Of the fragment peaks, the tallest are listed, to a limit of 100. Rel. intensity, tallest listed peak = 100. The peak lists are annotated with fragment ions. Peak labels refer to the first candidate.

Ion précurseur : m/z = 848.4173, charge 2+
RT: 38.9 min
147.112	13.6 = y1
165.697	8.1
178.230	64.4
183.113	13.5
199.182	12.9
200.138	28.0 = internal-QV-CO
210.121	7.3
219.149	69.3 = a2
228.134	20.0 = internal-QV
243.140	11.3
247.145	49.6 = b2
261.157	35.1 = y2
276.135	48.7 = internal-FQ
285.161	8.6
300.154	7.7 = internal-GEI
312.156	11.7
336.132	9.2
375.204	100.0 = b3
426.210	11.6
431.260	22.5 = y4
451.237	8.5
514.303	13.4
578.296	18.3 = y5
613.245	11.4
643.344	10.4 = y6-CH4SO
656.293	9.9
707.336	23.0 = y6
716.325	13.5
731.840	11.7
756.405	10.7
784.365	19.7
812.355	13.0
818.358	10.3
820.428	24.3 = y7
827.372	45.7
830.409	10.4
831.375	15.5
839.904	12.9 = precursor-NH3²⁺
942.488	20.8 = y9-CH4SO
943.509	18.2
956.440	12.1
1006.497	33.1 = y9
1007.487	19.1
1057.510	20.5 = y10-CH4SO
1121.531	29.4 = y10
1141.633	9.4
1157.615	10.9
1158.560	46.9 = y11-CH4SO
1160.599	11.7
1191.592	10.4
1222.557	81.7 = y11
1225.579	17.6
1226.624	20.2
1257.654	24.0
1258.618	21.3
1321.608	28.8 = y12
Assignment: VFQVTDGEIEM[+15.9949]AVNK
Probability: 99%
Competing matches: none in contention
Chemical formula: C73H118N18O26S; Calculated mass: 1694.8185 Da; Observed mass: 1694.820 Da; Order taken from the database: V1-F2, G7-E8, A12-V13

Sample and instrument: The biological source of the sample is Pyropia haitanensis. The sample: material: thalli; treatment: desiccation to 5% relative water content. Digestion protease: trypsin. Instrument = Orbitrap Fusion Lumos; fragmentation = HCD.